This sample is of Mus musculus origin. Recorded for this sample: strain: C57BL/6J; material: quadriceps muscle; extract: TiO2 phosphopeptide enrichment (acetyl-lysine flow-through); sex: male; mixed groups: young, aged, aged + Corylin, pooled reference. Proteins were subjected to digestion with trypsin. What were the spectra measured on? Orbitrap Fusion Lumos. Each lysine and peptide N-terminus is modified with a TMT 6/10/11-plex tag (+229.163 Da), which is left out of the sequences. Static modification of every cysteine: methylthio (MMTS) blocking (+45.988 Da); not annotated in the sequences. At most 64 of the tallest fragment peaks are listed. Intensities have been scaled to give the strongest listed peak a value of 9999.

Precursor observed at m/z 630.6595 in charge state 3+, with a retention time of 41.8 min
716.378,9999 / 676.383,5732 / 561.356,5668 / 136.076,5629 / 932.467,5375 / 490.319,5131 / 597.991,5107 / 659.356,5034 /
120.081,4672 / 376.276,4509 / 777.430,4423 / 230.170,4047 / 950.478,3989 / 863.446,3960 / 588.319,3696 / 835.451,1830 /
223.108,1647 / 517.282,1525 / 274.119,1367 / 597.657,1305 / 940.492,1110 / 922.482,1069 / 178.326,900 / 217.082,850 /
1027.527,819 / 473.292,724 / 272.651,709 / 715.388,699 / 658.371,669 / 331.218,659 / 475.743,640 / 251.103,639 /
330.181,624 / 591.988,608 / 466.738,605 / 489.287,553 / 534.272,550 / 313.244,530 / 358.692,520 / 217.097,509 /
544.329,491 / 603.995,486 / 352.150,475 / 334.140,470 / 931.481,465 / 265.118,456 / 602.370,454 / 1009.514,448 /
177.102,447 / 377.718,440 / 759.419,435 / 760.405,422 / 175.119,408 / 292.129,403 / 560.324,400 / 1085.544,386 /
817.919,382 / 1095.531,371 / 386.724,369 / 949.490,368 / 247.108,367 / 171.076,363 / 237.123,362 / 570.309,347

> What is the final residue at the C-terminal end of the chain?
It is lysine (K).

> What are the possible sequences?
TGQ(deam)AAGFSYTDANK
Confidence: 0.98

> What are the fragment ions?
- 376.276: y1
- 490.319: y2
- 561.356: y3
- 676.383: y4
- 777.430: y5
- 940.492: y6
- 1027.527: y7
- 331.218: b1
- 517.282: b3
- 588.319: b4
- 659.356: b5
- 716.378: b6
- 863.446: b7
- 950.478: b8
- 473.292: y2-NH3
- 544.329: y3-NH3
- 658.371: y4-H2O
- 330.181: y4-NH3^2
- 759.419: y5-H2O
- 760.405: y5-NH3
- 922.482: y6-H2O
- 1009.514: y7-H2O
- 570.309: b4-H2O
- 932.467: b8-H2O
- 1095.531: b9-H2O
- 489.287: a3
- 560.324: a4
- 835.451: a7
- 217.082: internal-TD
- 223.108: internal-SY-CO
- 237.123: internal-YT-CO
- 247.108: internal-YT-H2O
- 251.103: internal-SY
- 265.118: internal-YT
- 274.119: internal-GFS-H2O
- 292.129: internal-GFS
- 334.140: internal-SYT-H2O
- 352.150: internal-SYT
- 120.081: F immonium
- 136.076: Y immonium
- 230.170: cleaved tag

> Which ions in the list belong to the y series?
y1, y2, y3, y4, y5, y6 and y7.

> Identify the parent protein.
Cytochrome c, somatic (Cycs, P62897), residues 41 to 54.

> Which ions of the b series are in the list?
b1, b3, b4, b5, b6, b7 and b8.

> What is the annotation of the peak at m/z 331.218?
Peak m/z 331.218 -> b1: the first residue (T), charge 1+.